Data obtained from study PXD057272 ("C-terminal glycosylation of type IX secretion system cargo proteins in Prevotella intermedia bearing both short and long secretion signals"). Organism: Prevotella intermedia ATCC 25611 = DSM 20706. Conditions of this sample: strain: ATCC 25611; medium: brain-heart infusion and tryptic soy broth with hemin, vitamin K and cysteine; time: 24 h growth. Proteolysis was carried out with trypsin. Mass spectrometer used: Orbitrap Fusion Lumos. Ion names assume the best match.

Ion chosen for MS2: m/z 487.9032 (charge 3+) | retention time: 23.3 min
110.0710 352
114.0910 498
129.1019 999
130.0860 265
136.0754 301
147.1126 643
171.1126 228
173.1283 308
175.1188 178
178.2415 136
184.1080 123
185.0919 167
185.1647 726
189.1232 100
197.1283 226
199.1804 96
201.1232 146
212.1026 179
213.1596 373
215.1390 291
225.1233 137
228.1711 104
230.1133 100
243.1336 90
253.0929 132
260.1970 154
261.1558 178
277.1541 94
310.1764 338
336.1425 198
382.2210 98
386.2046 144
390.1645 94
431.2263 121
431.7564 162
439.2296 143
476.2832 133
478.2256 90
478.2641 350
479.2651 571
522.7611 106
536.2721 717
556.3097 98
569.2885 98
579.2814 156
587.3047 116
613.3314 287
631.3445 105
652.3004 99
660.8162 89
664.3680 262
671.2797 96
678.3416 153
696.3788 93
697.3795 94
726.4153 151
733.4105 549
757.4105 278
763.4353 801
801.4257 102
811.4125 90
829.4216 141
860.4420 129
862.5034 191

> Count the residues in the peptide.
Peptide length = 12 residues.

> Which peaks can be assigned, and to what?
147.1126  y1+ +K
261.1558  y2+ +N
476.2832  y4+ +SK
678.3416  y6+ +SD
579.2814  y10++
660.8162  y11++ +Y
671.2797  b5+
336.1425  b5++
129.1019  y1-H2O+
130.0860  y1-NH3+
652.3004  y11-NH3++
114.0910  a1+
277.1541  a2+
110.0710  imm H
136.0754  imm Y

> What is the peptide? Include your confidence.
[Acetyl]-VYNHDLSDSKNK
P(correct): 85%
Close rivals: something unlisted - 15%

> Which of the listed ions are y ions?
y1, y2, y4, y6, y10 and y11.

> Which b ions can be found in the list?
b5.

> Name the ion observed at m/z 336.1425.
m/z 336.1425 is identified as b5++, representing the first 5 residues (VYNHD), charge 2+.

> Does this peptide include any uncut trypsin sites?
1, C-terminal to K10.